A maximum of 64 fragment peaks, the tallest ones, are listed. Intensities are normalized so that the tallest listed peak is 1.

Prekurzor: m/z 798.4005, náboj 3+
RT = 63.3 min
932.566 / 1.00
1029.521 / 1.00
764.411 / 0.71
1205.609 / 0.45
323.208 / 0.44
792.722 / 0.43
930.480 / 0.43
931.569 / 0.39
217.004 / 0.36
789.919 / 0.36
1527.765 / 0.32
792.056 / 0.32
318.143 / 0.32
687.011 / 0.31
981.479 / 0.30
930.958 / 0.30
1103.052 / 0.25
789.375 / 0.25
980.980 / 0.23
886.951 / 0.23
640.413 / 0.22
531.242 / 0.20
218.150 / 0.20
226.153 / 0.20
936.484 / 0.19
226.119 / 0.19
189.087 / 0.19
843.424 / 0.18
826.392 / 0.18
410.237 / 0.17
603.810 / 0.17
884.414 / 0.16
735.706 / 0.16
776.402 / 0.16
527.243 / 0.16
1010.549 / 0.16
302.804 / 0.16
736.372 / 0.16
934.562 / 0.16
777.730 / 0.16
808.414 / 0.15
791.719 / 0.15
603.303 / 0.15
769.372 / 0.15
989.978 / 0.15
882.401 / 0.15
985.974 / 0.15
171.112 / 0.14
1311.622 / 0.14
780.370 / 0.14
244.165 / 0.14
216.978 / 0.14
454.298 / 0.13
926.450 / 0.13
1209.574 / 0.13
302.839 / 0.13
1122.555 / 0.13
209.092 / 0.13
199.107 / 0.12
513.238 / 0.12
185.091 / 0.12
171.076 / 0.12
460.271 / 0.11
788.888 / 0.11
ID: TSFPTSSASPPKPGDTFEVELAK
Estimated probability: 90%
Mods: none
Elemental formula: C107H165N25O37
Monoisotopic mass: 2392.1798 Da
Intensity explained: 42%
Species: Mus musculus
Observed mass: 2392.180 Da
Residues the ladder does not order: T1-S2, A8-S9, P10-K12, P13-V19, E20-L21, A22-K23
What each peak is: b2-H2O at 171.076; b2 at 189.087; y2 at 218.150; b3-H2O at 318.143; int. PPK at 323.208; int. SPPK at 410.237; y4 at 460.271; int. PTSSAS at 531.242; y11^2 at 603.303; y11^2 isotope at 603.810; y21^3 at 735.706; y14^2 at 764.411; p-NH3^3 at 792.722; y16^2 at 843.424; y17^2 at 886.951; y18^2 at 930.480; y19^2 at 980.980; y19^2 isotope at 981.479; y20^2 at 1029.521; y21^2 at 1103.052; y11 at 1205.609

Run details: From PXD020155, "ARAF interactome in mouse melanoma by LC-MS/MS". The analysed material came from Mus musculus. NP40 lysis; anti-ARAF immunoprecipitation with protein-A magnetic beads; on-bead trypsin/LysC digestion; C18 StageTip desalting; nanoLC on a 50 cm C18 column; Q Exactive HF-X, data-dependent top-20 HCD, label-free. Recorded for this sample: strain: NRAS-mutated mouse melanoma cells; material: cultured melanoma cells; medium: HAM F-12 with 10% fetal bovine serum; extract: anti-ARAF immunoprecipitation, on-bead tryptic digest. The proteins had been digested by trypsin. Spectra were acquired by HCD fragmentation; the instrument was Q Exactive HF-X.